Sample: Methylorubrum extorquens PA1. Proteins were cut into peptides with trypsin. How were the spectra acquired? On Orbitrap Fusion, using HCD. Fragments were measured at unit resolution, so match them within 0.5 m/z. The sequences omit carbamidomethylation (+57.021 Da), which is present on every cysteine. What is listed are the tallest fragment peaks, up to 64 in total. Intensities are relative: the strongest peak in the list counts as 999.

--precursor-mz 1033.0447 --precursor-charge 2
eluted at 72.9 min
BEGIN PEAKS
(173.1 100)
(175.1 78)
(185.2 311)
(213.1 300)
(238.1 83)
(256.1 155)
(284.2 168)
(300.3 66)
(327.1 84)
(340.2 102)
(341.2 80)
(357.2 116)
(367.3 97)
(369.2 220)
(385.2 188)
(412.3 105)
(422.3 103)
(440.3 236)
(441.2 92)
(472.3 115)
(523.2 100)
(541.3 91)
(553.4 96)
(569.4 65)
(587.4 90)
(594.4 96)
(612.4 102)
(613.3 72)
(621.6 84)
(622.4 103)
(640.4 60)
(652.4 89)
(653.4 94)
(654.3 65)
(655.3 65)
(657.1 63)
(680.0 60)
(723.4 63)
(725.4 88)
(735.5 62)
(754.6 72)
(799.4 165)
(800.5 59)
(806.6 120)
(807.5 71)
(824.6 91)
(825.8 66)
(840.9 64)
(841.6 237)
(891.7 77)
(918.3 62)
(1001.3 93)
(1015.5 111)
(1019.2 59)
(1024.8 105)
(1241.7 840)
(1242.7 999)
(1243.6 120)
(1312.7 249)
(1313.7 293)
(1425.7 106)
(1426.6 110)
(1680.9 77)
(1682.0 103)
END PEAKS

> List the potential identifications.
LVATPSALAPESEPDDLIAR (very high)

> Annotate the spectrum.
175.1 -> y1; 185.2 -> a2; 213.1 -> b2; 256.1 -> a3; 284.2 -> b3; 357.2 -> a4; 367.3 -> b4-H2O; 385.2 -> b4; 472.3 -> y4; 541.3 -> a6; 587.4 -> y5; 612.4 -> a7; 621.6 -> y11++; 622.4 -> b7-H2O; 640.4 -> b7; 657.1 -> y12++; 725.4 -> a8; 735.5 -> b8-H2O; 799.4 -> y7; 800.5 -> y7 13C; 806.6 -> b9-H2O; 824.6 -> b9; 840.9 -> y16++; 891.7 -> y17++; 1015.5 -> y9; 1241.7 -> y11; 1312.7 -> y12; 1425.7 -> y13; 1426.6 -> y13 13C; 1680.9 -> y16